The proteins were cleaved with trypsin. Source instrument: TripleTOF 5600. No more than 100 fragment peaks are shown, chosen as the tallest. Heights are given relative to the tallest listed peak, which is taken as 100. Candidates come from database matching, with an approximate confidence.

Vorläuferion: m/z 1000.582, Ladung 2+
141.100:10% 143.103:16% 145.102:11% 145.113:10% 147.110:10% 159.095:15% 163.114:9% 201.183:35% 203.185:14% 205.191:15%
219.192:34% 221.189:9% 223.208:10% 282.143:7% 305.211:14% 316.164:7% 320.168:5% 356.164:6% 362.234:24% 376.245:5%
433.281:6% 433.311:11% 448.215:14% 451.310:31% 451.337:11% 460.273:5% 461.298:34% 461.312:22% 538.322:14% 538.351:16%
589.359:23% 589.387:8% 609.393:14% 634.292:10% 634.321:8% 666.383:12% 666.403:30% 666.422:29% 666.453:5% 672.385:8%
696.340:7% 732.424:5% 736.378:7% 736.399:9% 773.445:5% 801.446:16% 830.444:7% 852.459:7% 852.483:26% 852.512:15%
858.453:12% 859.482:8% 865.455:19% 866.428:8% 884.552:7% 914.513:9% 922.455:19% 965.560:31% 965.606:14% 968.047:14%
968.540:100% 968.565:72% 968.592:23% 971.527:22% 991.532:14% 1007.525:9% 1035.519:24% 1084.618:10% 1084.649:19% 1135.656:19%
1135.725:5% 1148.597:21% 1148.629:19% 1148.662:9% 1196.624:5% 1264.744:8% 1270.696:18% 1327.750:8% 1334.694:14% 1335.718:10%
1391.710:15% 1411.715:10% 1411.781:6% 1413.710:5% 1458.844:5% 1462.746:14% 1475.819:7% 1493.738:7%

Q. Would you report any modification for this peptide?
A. Yes, it carries an iTRAQ 8-plex tag on the N-terminus, oxidation on M4 and an iTRAQ 8-plex tag on K13.

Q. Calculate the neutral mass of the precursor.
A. Applying (m/z − 1.00728) × 2 yields 1999.149 Da.

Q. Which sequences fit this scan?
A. [+304.2054]-GVQM[+15.9949]EGLLWGASK[+304.2054], 0.99

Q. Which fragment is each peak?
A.
ion	m/z
y1	451.31
y2	538.35
y3	609.39
y4	666.40
y5	852.48
y6	965.56
y8	1135.66
y9	1264.74
y10	1411.78
b1	362.23
b2	461.30
b3	589.36
b4	736.40
b5	865.46
b6	922.46
b7	1035.52
b8	1148.63
b9	1334.69
b10	1391.71
b11	1462.75
b6-CH4SO	858.45
b8-CH4SO	1084.62
b9-CH4SO	1270.70
a2	433.31
parent-H2O 2+	991.53
tag ion	305.21